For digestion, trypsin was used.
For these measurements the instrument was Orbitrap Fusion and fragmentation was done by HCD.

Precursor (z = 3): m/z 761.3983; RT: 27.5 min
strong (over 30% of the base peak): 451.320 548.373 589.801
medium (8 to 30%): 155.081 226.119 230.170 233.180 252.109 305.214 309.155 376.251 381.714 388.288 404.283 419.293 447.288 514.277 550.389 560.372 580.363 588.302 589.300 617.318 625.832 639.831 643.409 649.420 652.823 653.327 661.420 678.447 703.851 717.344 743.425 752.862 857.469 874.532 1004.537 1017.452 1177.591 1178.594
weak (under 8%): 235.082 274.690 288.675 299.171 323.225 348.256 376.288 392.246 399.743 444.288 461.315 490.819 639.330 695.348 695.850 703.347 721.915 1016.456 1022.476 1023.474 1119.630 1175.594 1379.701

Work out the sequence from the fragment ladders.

The neutral mass is 2281.173 Da for the 3+ precursor at m/z 761.3983.

Beginning at water plus a proton (19.018), read the y ions from the C-terminus:
y1 451.320: +432.302 = K(+304.21)
y2 580.363: +129.043 = E
y3 743.425: +163.062 = Y
y4 857.469: +114.044 = N
y5 1004.537: +147.068 = F
Last y ion to MH+: 1277.64 = a stretch of undetermined residues

b series read N-terminus first; origin at a proton (1.007):
b1 376.251: +375.244 = A with the terminal +304.21
b2 447.288: +71.037 = A
b3 560.372: +113.084 = L/I
b4 661.420: +101.048 = T

Between the cleavages of b 661.420 and y 1004.537, by the precursor mass: 617.23 = a stretch of undetermined residues

So far the sequence reads [TMTpro]-AALT[617.23 Da]FNYEK[TMTpro], with masses in place of the unread parts. Leu and Ile weigh the same, so both are written L.

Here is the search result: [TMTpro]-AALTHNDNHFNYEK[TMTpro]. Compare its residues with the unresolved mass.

HNDNH weighs 617.231, for the gap of 617.23.
Calculated mass 2281.174 Da; observed 2281.173 Da.

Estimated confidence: 99%
Labelled peaks: [(305.214, "whole tag"), (348.256, "a1"), (376.251, "b1"), (399.743, "b5++"), (419.293, "a2"), (447.288, "b2"), (451.320, "y1"), (514.277, "b7++"), (560.372, "b3"), (580.363, "y2"), (639.831, "b9++"), (643.409, "b4-H2O"), (661.420, "b4"), (743.425, "y3"), (857.469, "y4"), (1004.537, "y5")]